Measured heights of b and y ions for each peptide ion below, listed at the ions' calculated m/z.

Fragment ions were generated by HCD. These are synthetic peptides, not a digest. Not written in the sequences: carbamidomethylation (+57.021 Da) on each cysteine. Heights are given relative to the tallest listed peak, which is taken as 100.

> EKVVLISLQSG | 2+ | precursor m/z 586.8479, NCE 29
258.145: 92 b2 / 357.213: 13 b3 / 404.214: 27 y4 / 456.282: 89 b4 / 491.246: 68 y5 / 549.332: 8 b10++ / 569.366: 84 b5 / 604.330: 23 y6
682.450: 100 b6 / 717.414: 28 y7 / 769.482: 14 b7

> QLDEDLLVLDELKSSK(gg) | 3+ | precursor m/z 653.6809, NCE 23
242.150: 19 b2 / 261.156: 35 y1 / 338.703: 2 y5++ / 348.188: 12 y2 / 357.177: 4 b3 / 403.224: 5 y6++ / 435.220: 28 y3 / 460.738: 24 y7++
486.219: 3 b4 / 517.280: 97 y8++ / 563.315: 48 y4 / 566.814: 82 y9++ / 601.246: 4 b5 / 623.356: 68 y10++ / 676.399: 41 y5 / 679.898: 33 y11++
714.330: 29 b6 / 737.412: 56 y12++ / 801.933: 26 y13++ / 805.441: 31 y6 / 806.427: 17 b14++ / 827.415: 60 b7 / 849.943: 7 b15++ / 859.446: 74 y14++
915.988: 8 y15++ / 920.468: 100 y7 / 926.483: 43 b8 / 1033.552: 63 y8 / 1039.567: 4 b9 / 1132.621: 16 y9 / 1154.594: 2 b10 / 1245.705: 2 y10
1283.637: 4 b11

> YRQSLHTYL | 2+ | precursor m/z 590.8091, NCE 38
132.102: 1 y1 / 268.135: 1 b4++ / 295.165: 10 y2 / 320.172: 6 b2 / 393.206: 51 b6++ / 443.730: 33 b7++ / 448.230: 4 b3 / 525.262: 9 b8++
533.272: 2 y4 / 535.262: 17 b4 / 648.346: 100 b5 / 785.405: 27 b6 / 886.453: 4 b7

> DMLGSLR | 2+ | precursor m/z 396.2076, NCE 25
175.119: 3 y1 / 247.075: 33 b2 / 273.174: 5 y5++ / 288.203: 1 y2 / 360.159: 2 b3 / 375.235: 5 y3 / 432.257: 82 y4 / 545.341: 100 y5

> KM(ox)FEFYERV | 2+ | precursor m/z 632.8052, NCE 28
274.187: 9 y2 / 276.138: 14 b2 / 403.230: 6 y3 / 423.206: 3 b3 / 552.249: 4 b4 / 566.293: 14 y4 / 568.758: 5 y8++ / 574.266: 6 b8++
699.317: 3 b5 / 713.362: 30 y5 / 842.404: 28 y6 / 862.380: 3 b6 / 989.473: 100 y7 / 991.423: 3 b7 / 1136.508: 46 y8

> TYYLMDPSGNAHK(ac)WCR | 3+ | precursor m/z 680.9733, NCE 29
175.119: 4 y1 / 265.118: 32 b2 / 335.150: 4 y2 / 428.182: 16 b3 / 521.229: 9 y3 / 535.751: 6 y8++ / 541.266: 3 b4 / 579.267: 7 y9++
627.793: 100 y10++ / 685.307: 21 y11++ / 691.334: 8 y4 / 750.827: 23 y12++ / 807.369: 17 y13++ / 828.393: 10 y5 / 888.901: 20 y14++ / 899.430: 5 y6
1013.473: 3 y7 / 1070.495: 5 y8 / 1157.527: 4 y9 / 1254.580: 16 y10 / 1369.607: 2 y11 / 1500.647: 1 y12

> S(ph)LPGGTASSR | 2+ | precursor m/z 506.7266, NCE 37
175.119: 7 y1 / 262.151: 2 y2 / 349.183: 5 y3 / 366.685: 78 y8++ / 420.220: 9 y4 / 521.268: 6 y5 / 578.289: 27 y6 / 635.311: 100 y7
732.363: 57 y8 / 751.302: 1 b8

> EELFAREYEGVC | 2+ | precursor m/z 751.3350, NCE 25
179.048: 100 y1 / 259.092: 14 b2 / 278.117: 9 y2 / 335.138: 12 y3 / 372.177: 7 b3 / 464.181: 5 y4 / 519.245: 2 b4 / 584.269: 2 b9++
612.780: 9 b10++ / 622.292: 2 y10++ / 662.314: 3 b11++ / 746.383: 5 b6 / 875.426: 4 b7 / 912.388: 7 y7 / 983.425: 20 y8 / 1038.489: 10 b8
1130.494: 19 y9 / 1167.532: 26 b9 / 1224.553: 28 b10 / 1243.578: 10 y10 / 1323.622: 65 b11